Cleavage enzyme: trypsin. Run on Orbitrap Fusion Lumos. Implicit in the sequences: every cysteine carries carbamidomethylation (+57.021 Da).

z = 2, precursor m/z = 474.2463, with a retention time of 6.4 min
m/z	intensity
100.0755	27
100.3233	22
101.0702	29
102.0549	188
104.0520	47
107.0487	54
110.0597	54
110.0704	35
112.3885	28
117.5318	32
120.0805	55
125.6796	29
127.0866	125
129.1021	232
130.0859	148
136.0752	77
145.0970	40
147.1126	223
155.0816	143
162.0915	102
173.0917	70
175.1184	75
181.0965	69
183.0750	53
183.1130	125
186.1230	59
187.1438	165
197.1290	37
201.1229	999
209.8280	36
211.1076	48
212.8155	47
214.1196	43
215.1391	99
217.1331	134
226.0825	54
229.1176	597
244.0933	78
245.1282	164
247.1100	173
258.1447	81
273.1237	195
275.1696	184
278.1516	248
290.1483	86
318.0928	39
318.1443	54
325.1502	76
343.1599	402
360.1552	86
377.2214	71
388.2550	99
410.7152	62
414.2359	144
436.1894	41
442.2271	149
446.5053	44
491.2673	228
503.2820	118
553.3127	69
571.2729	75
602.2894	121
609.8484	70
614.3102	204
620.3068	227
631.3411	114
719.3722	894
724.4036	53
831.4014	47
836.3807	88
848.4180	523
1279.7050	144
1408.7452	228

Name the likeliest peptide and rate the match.
VEVENVMK
Estimated confidence: 99%
Not ruled out: none

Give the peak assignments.
147.1126 y(1)
278.1516 y(2)
377.2214 y(3)
491.2673 y(4)
620.3068 y(5)
719.3722 y(6)
848.4180 y(7)
229.1176 b(2)
571.2729 b(5)
129.1021 y(1)-H2O
130.0859 y(1)-NH3
602.2894 y(5)-H2O
831.4014 y(7)-NH3
211.1076 b(2)-H2O
201.1229 a(2)
186.1230 internal-NV-CO
214.1196 internal-NV
226.0825 internal-EN-H2O
244.0933 internal-EN
325.1502 internal-VEN-H2O
343.1599 internal-VEN
442.2271 internal-VENV
102.0549 immonium E
104.0520 immonium M

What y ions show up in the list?
y1, y2, y3, y4, y5, y6 and y7.